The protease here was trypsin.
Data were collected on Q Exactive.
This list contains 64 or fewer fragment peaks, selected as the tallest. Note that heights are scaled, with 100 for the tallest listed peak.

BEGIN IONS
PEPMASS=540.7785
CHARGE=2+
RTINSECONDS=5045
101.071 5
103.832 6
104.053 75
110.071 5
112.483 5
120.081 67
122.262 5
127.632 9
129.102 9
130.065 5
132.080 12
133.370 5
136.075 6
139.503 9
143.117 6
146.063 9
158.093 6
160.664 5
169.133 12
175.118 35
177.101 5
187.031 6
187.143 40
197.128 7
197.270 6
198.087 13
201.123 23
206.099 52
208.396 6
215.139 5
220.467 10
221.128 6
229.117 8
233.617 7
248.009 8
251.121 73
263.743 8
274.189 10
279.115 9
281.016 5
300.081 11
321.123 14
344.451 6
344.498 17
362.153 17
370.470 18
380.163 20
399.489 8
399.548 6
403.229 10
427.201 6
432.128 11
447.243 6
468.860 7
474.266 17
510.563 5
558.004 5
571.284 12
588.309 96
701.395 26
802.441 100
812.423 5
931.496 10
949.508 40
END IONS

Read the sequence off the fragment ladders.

Neutral mass 1079.542 Da (precursor m/z 540.7785, 2+).

Starting from water plus a proton (19.018), the y series reads from the C-terminus:
y1 175.118: +156.100 = R
y2 274.189: +99.071 = V
y3 403.229: +129.040 = E
y4 474.266: +71.037 = A
y5 588.309: +114.043 = N
y6 701.395: +113.086 = L/I
y7 802.441: +101.046 = T
y8 949.508: +147.067 = F
Between the last y ion and the whole peptide (MH+): 131.04 = M

From the N-terminus, the b series, with one proton (1.007) as its origin:
b2 279.115: +278.108 = perhaps D + Y, or F + M (order unknown)
b3 380.163: +101.048 = T

The spectrum is assigned to MFTINAEVR, calculated mass 1079.543 Da. These steps cannot tell L from I.

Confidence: very high
Assigned peaks: 104.05 Imm-M, 120.08 Imm-F, 158.09 y1-NH3, 175.12 y1, 187.14 int TI-CO, 197.13 int TI-H2O, 201.12 int EV-CO, 215.14 int TI, 229.12 int EV, 251.12 a2, 274.19 y2, 279.12 b2, 362.15 b3-H2O, 380.16 b3, 403.23 y3, 474.27 y4, 571.28 y5-NH3, 588.31 y5, 701.40 y6, 802.44 y7, 931.50 y8-H2O, 949.51 y8